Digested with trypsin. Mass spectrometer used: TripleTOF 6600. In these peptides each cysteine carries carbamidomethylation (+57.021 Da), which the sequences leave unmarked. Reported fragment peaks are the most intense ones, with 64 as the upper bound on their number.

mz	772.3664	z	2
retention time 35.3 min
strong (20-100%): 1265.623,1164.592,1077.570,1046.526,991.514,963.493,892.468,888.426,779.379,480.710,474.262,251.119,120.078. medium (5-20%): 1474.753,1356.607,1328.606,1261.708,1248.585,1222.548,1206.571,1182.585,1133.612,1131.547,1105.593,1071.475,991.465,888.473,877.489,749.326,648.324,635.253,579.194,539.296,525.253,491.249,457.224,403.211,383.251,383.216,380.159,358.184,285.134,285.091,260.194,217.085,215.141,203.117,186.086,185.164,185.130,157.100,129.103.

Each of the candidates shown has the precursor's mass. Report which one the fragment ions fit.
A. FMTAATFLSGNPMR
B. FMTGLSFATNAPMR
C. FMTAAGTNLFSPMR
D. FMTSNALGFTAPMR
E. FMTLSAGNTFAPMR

The answer is D.

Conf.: highly likely
Fragment matches: 120.078 -> immonium F, 185.130 -> AL internal, 186.086 -> NA internal, 251.119 -> a2, 380.159 -> b3, 403.211 -> y3, 457.224 -> y4-NH3, 635.253 -> b6-NH3, 779.379 -> y7, 892.468 -> y8, 963.493 -> y9, 1077.570 -> y10, 1164.592 -> y11, 1248.585 -> y12-NH3, 1265.623 -> y12